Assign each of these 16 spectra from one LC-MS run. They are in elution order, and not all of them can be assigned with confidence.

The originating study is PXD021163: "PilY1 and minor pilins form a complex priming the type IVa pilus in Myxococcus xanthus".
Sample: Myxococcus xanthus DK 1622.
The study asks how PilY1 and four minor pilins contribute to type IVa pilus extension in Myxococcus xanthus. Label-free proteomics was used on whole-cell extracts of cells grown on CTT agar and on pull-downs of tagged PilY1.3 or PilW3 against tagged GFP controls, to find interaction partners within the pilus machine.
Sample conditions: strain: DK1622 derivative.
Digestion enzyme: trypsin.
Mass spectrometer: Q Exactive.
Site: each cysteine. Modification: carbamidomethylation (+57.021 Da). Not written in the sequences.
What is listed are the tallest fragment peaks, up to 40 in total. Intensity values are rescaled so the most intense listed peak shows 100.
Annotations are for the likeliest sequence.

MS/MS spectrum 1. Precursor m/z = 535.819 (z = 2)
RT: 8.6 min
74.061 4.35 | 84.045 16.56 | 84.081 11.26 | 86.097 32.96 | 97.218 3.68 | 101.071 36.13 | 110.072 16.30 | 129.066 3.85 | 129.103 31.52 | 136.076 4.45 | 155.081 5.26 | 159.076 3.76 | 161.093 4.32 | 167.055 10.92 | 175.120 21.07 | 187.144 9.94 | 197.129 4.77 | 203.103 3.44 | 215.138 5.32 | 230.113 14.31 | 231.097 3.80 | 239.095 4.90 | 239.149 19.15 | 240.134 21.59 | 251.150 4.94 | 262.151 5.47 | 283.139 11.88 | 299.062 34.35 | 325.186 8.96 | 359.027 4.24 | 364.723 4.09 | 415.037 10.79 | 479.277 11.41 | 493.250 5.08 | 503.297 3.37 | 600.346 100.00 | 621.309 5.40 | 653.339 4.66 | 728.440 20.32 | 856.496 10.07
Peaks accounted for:
- y1, 175.120
- y5, 503.297
- y6, 600.346
- y7, 728.440
- y7^2, 364.723
- y8, 856.496
- y9^2, 479.277
- b2, 215.138
- b2-H2O, 197.129
- b3-H2O, 325.186
- a2, 187.144
- int. SA, 159.076
- int. TQ, 230.113
- immonium T, 74.061
- immonium Q-NH3, 84.045
- immonium K-NH3, 84.081
- immonium L/I, 86.097
- immonium Q, 101.071
Hits:
- LTQKPSAVAR: 99%
Mods: none
Monoisotopic mass: 1069.6244 Da

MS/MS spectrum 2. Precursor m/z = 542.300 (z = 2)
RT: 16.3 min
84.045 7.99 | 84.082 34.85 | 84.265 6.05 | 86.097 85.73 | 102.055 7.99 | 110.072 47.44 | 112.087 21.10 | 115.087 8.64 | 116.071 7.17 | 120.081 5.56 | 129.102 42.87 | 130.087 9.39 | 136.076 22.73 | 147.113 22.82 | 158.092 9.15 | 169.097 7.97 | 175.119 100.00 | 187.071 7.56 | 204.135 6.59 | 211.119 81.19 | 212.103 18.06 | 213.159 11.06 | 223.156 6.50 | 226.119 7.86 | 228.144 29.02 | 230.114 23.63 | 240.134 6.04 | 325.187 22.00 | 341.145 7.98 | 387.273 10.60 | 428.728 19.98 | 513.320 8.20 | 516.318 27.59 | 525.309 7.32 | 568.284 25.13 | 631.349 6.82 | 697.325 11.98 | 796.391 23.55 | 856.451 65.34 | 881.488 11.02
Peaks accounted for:
- y1, 175.119
- y3, 387.273
- y4, 516.318
- y5, 631.349
- y7, 856.451
- y7^2, 428.728
- b2, 228.144
- b5, 568.284
- b6, 697.325
- b7, 796.391
- y1-NH3, 158.092
- b2-NH3, 211.119
- int. VL, 213.159
- int. PQ, 226.119
- int. PQD, 341.145
- immonium E-H2O, 84.045
- immonium L/I, 86.097
- immonium E, 102.055
- immonium R-NH3, 112.087
Hits:
- ARPQDEVLR: 99%
Mods: none
Monoisotopic mass: 1082.5833 Da

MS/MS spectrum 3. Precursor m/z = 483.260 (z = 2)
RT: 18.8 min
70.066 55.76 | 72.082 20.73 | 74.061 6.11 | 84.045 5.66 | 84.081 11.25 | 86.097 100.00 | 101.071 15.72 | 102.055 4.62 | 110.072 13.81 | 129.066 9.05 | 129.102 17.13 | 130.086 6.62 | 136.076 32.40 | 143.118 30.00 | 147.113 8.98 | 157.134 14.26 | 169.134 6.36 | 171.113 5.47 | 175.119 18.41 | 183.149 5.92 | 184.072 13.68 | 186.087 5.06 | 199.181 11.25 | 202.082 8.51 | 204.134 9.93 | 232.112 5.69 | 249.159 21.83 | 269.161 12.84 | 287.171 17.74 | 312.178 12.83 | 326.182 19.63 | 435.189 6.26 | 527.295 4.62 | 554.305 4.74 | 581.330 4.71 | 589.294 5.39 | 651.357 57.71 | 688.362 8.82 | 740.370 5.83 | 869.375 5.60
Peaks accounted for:
- y1, 175.119
- y2, 312.178
- y4, 554.305
- y5, 651.357
- y5^2, 326.182
- b3, 202.082
- b3-H2O, 184.072
- int. GI-CO, 143.118
- int. GI, 171.113
- immonium P, 70.066
- immonium E-H2O, 84.045
- immonium L/I, 86.097
- immonium E, 102.055
- immonium H, 110.072
Hits:
- GSGIPLEHR: 99%
Mods: none
Monoisotopic mass: 964.5090 Da

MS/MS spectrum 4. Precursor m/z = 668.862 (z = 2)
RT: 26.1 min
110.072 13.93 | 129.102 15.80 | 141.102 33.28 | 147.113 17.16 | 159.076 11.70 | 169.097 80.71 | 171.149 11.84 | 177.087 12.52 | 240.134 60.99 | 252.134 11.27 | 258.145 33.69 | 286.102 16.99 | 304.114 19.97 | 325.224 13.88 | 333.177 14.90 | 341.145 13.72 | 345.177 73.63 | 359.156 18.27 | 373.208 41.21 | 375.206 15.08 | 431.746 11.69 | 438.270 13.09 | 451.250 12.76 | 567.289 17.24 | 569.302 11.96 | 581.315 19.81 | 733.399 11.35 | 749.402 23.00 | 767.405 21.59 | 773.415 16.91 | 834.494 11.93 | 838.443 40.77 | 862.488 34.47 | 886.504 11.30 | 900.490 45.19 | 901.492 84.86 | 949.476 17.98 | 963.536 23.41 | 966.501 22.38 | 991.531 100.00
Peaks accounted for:
- y1, 147.113
- y3, 373.208
- y5, 567.289
- y7, 767.405
- y8, 838.443
- y9, 966.501
- b3, 258.145
- y9-NH3, 949.476
- b3-H2O, 240.134
- a2, 129.102
- immonium H, 110.072
Hits:
- VGTLQASIGHPEK: 99%
Mods: none
Monoisotopic mass: 1335.7147 Da

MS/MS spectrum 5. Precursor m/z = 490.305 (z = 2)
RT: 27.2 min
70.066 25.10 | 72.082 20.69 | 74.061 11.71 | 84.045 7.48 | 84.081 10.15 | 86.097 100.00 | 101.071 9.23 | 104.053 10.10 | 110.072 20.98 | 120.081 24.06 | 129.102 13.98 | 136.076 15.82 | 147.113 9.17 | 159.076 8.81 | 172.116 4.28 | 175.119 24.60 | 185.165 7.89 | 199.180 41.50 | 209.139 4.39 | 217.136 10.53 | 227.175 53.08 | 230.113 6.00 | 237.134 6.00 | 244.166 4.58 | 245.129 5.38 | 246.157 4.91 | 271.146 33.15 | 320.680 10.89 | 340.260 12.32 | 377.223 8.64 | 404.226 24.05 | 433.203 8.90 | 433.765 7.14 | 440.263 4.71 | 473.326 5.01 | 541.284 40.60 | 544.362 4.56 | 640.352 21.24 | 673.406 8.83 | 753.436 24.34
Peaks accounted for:
- y1, 175.119
- y2, 246.157
- y4, 404.226
- y5, 541.284
- y5^2, 271.146
- y6, 640.352
- y6^2, 320.680
- y7, 753.436
- y7^2, 377.223
- y8^2, 433.765
- b2, 227.175
- b3, 340.260
- a2, 199.180
- int. GT, 159.076
- int. VH-CO, 209.139
- int. GTA, 230.113
- int. VH, 237.134
- immonium V, 72.082
- immonium T, 74.061
- immonium L/I, 86.097
- immonium H, 110.072
Hits:
- LLLVHGTAR: 99%
Mods: none
Monoisotopic mass: 978.5974 Da

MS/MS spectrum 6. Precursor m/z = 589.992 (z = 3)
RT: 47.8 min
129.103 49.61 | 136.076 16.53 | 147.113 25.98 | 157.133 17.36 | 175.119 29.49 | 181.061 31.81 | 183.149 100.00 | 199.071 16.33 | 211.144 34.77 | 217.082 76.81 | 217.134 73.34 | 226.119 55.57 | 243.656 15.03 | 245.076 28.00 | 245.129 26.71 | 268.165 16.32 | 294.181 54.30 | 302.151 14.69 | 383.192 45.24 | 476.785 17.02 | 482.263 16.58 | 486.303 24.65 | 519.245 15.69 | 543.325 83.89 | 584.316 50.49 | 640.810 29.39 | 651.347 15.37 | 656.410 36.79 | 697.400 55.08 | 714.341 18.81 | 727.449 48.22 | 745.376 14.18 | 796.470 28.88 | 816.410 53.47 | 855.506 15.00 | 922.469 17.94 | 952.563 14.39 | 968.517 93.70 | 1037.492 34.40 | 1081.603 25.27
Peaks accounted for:
- y1, 175.119
- y4, 486.303
- y4^2, 243.656
- y5, 543.325
- y6, 656.410
- y7, 727.449
- y8, 855.506
- y9, 952.563
- y9^2, 476.785
- b7, 745.376
- b8, 816.410
- p-NH3^3, 584.316
- int. LGP, 268.165
Hits:
- KIDASTEAPQALGPLTR: 99%
Mods: none
Monoisotopic mass: 1766.9527 Da

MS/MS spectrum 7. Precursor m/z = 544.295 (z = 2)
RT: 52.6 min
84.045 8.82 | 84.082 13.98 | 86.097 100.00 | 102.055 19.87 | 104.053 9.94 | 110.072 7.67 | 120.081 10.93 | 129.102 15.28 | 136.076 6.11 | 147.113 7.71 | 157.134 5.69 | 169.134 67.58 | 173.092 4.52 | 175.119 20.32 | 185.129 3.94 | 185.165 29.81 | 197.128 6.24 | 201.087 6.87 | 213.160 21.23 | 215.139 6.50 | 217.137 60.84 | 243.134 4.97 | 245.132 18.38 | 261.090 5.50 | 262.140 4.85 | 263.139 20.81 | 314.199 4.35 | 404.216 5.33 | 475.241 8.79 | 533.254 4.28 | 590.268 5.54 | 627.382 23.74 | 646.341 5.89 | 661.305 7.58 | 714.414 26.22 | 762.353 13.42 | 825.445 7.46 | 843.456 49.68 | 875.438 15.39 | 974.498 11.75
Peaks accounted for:
- y1, 175.119
- y5, 627.382
- y5^2, 314.199
- y6, 714.414
- y7, 843.456
- y8, 974.498
- b2, 245.132
- y7-H2O, 825.445
- a2, 217.137
- int. LE-CO, 215.139
- int. LE, 243.134
- int. ME, 261.090
- immonium E-H2O, 84.045
- immonium L/I, 86.097
- immonium E, 102.055
- immonium M, 104.053
Hits:
- LMESPLLER: 99%
Mods: none
Monoisotopic mass: 1086.5743 Da
Looks chimeric with: VLLTADGGWR [z=2] - b2 213.160, y4 475.241, y5 590.268, y6 661.305, y7 762.353, y8 875.438

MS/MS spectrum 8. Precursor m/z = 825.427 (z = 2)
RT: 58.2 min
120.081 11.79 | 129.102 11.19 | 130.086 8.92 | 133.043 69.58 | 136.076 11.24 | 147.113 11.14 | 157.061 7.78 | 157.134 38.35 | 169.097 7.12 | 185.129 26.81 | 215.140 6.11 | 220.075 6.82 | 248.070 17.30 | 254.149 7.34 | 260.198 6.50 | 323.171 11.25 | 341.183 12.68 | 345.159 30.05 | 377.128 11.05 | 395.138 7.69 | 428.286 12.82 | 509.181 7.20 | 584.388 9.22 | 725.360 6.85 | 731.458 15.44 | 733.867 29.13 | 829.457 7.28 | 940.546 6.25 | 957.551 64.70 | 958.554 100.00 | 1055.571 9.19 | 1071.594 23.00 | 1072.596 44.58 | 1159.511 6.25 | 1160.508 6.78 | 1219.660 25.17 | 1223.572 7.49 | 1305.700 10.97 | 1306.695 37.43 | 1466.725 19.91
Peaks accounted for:
- y1, 147.113
- y2, 260.198
- y4, 428.286
- y5, 584.388
- y6, 731.458
- y8, 957.551
- y9, 1071.594
- y11, 1305.700
- b2, 185.129
- b3, 345.159
- y1-H2O, 129.102
- y1-NH3, 130.086
- a2, 157.134
- int. CSF-H2O, 377.128
- int. CSF, 395.138
- int. CSFN, 509.181
- immonium F, 120.081
- immonium C(cam), 133.043
Hits:
- ALCSFNPEFRPALK: 99%
Mods: only the fixed ones
Monoisotopic mass: 1648.8395 Da

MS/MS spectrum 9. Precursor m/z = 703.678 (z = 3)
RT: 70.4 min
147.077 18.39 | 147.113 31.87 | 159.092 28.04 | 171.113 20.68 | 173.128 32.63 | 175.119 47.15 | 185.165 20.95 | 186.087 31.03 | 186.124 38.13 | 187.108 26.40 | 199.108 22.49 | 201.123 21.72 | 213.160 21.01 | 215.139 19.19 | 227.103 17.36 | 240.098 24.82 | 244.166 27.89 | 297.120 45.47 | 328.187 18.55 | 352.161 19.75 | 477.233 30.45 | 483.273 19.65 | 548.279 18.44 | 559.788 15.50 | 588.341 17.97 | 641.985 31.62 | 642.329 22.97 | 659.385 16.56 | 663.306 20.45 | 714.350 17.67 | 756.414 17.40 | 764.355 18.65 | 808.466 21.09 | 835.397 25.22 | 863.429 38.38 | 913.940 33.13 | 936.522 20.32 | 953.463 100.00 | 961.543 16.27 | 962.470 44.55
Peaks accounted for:
- y1, 175.119
- y8, 953.463
- y8^2, 477.233
- b2-H2O, 240.098
- b3-H2O, 297.120
- int. VLD, 328.187
Hits:
- EQGMGQVLDVVPNHMGIER: 60%
- none of these: 40%

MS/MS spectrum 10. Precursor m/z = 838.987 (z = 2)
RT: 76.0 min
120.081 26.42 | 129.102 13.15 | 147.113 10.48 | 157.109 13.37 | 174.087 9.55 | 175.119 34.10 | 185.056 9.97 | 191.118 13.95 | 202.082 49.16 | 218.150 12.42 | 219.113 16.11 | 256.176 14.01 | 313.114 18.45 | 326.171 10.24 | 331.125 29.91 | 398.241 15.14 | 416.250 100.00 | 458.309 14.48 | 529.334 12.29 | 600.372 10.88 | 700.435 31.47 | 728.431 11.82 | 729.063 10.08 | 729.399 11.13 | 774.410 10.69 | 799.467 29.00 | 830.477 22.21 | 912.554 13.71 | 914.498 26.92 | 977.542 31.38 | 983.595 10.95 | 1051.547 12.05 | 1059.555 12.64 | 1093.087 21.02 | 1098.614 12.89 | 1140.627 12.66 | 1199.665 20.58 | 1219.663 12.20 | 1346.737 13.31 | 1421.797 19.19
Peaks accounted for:
- y1, 175.119
- y4, 458.309
- y6, 700.435
- y10, 1140.627
- y13, 1421.797
- b2, 256.176
- b9, 977.542
- b11, 1219.663
- y1-H2O, 157.109
- p-NH3^2, 830.477
- int. PEV, 326.171
Hits:
- RVPLAPEVDLEVIAR: 90%
Mods: none
Monoisotopic mass: 1675.9621 Da

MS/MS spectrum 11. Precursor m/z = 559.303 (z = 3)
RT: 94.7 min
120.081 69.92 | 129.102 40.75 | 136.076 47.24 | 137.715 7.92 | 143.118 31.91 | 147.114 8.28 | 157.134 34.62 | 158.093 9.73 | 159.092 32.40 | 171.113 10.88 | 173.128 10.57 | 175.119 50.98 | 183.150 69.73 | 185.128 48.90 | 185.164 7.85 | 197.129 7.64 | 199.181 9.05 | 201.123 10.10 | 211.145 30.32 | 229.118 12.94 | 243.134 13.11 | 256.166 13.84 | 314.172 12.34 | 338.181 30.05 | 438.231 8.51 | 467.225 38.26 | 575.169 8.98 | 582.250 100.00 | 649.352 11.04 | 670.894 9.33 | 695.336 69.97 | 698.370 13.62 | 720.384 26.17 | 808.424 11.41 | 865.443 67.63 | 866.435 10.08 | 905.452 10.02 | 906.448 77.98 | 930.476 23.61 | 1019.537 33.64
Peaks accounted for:
- y1, 175.119
- y2, 338.181
- y3, 467.225
- y4, 582.250
- y5, 695.336
- y6, 808.424
- y7, 865.443
- b2, 185.128
- b3, 256.166
- b7, 698.370
- y1-NH3, 158.093
- a2, 157.134
- int. LG-CO, 143.118
- int. LG, 171.113
- int. ID-CO, 201.123
- int. ID, 229.118
- int. LE, 243.134
- int. ALE, 314.172
- immonium Y, 136.076
Hits:
- LAAALEELGLIDEYR: 99%
Mods: none
Monoisotopic mass: 1674.8829 Da

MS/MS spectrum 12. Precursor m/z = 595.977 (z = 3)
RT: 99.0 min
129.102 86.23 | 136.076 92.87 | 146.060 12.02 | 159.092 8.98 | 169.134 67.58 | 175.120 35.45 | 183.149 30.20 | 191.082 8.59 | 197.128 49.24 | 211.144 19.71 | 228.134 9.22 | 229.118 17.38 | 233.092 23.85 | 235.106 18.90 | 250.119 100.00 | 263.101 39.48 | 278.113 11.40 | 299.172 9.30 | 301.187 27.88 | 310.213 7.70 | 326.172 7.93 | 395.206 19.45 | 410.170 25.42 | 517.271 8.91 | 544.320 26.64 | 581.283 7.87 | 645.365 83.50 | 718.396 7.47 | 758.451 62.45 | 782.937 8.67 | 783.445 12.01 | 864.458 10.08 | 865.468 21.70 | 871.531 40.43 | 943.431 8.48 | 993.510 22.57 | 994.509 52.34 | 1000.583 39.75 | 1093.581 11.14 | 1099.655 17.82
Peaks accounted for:
- y3, 301.187
- y5, 544.320
- y6, 645.365
- y7, 758.451
- y8, 871.531
- y9, 1000.583
- y10, 1099.655
- b2, 278.113
- y1-H2O, 129.102
- a2, 250.119
- int. VE, 229.118
- int. FD-CO, 235.106
- int. FD, 263.101
- int. FDF, 410.170
- immonium Y, 136.076
Hits:
- NYFDFVELITSRPGK: 99%
Mods: none
Monoisotopic mass: 1784.9097 Da

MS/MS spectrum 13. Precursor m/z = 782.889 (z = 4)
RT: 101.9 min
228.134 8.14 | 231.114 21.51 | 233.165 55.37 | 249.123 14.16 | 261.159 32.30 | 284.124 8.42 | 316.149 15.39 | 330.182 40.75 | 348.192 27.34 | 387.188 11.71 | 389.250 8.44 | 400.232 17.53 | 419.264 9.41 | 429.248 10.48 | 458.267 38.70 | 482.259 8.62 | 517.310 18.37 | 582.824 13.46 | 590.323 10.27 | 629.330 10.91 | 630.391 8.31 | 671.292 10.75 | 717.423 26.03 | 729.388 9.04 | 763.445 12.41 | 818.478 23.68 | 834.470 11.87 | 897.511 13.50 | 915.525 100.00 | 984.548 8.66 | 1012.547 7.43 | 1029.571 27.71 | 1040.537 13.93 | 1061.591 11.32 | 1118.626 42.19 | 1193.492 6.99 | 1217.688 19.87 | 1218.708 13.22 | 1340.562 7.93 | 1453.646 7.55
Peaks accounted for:
- y3, 389.250
- y4, 517.310
- y5, 630.391
- y6, 717.423
- y7, 818.478
- y8, 915.525
- y8^2, 458.267
- y9, 1029.571
- b2, 261.159
- b3, 348.192
- y8-H2O, 897.511
- y9-NH3, 1012.547
- b3-H2O, 330.182
- b4-H2O, 429.248
- b6-H2O, 629.330
- a2, 233.165
- int. LN, 228.134
- int. FT-H2O, 231.114
- int. FT, 249.123
- int. APD, 284.124
- int. SVE, 316.149
- int. SVEA, 387.188
Hits:
- LFSVEAPDADDSKDFTTFLNPTSLQTLR: 90%
Mods: none
Monoisotopic mass: 3127.5350 Da

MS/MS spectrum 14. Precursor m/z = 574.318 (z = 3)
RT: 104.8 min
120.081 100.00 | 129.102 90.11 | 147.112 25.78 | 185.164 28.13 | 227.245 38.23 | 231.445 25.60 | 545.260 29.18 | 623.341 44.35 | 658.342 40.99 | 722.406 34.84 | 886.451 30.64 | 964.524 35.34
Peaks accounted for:
- y1, 147.112
- y5, 623.341
- y6, 722.406
- y8, 964.524
- b5, 545.260
- b6, 658.342
- b8, 886.451
- y1-H2O, 129.102
- immonium F, 120.081
Hits:
- KESAEIVELVFDTLK: 99%
Mods: none
Monoisotopic mass: 1719.9295 Da

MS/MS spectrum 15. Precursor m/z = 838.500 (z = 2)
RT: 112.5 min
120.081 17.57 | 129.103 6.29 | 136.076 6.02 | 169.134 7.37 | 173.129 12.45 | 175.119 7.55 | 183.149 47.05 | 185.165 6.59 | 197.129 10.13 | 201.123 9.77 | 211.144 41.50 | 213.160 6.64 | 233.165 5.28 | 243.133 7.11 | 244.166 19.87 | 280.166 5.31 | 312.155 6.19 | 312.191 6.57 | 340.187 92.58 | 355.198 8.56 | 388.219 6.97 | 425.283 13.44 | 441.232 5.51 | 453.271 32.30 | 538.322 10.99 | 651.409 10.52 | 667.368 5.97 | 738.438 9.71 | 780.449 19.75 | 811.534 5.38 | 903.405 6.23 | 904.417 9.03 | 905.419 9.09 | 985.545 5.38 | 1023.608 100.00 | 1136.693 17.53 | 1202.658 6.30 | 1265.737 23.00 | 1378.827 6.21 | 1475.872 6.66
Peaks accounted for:
- y2, 244.166
- y7, 811.534
- y9, 1023.608
- y10, 1136.693
- y11, 1265.737
- y12, 1378.827
- y13, 1475.872
- y13^2, 738.438
- b2, 201.123
- y1-H2O, 129.103
- y3-H2O, 355.198
- y14-NH3^2, 780.449
- b3-H2O, 280.166
- a2, 173.129
- int. PDV, 312.155
- int. TPL, 312.191
- int. PLE, 340.187
- int. TPLE, 441.232
- int. PLEI, 453.271
- int. PDVLL, 538.322
- int. PDVLLL, 651.409
Hits:
- VTPLEIPDVLLLEPK: 99%
Mods: none
Monoisotopic mass: 1674.9808 Da

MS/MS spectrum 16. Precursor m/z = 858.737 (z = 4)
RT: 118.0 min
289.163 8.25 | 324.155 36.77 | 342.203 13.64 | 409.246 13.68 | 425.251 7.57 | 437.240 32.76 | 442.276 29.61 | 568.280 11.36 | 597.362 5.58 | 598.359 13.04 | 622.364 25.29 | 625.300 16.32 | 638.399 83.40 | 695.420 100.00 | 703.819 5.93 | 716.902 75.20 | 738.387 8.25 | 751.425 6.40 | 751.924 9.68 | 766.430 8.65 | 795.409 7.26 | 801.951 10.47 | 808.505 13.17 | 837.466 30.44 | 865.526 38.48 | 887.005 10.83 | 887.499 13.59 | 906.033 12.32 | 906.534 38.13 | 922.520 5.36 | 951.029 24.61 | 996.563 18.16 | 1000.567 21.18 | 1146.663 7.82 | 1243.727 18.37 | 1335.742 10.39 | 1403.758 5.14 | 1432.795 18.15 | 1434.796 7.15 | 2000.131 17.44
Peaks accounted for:
- y4, 442.276
- y6, 638.399
- y7, 695.420
- y8, 808.505
- y9, 865.526
- y10, 996.563
- y13, 1335.742
- y14, 1432.795
- y14^2, 716.902
- b6, 598.359
- b14^2, 766.430
- b15^2, 801.951
- b16^2, 837.466
- b17^2, 887.005
- b18^2, 922.520
- b19^2, 951.029
- b20, 2000.131
- b20^2, 1000.567
- y4-NH3, 425.251
- int. PPE, 324.155
- int. PPEI, 437.240
- int. PPEIM, 568.280
- int. PPEIMG, 625.300
- b17^2 M+1, 887.499
Hits:
- AKELGVKPLGYFIDAAVAGVPPEIMGIGPVPAVR: 90%
Mods: none
Monoisotopic mass: 3430.9051 Da